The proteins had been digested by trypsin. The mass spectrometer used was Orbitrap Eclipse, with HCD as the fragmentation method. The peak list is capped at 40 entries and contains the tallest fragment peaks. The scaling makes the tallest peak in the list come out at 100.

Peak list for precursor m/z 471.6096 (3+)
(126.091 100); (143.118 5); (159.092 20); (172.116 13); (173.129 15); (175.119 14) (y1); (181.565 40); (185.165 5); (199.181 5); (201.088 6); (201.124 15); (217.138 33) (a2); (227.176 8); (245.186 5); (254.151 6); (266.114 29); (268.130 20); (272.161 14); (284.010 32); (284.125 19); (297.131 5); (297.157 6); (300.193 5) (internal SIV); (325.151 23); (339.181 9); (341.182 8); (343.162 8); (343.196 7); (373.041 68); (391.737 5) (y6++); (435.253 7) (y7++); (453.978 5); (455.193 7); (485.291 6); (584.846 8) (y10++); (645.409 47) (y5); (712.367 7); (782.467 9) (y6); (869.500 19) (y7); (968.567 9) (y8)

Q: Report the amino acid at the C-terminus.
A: Arginine (R).

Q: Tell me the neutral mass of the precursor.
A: The value is 1411.807 Da, the product of (m/z − 1.00728) and 3.

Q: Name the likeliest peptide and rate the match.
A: MLSIVSHPFIIR [99%]

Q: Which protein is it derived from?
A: cAMP-dependent protein kinase type 3 (TPK3, P05986), residues 139 to 150.

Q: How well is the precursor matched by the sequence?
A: m/z calculated: 471.6076. Resulting error: +4.2 ppm.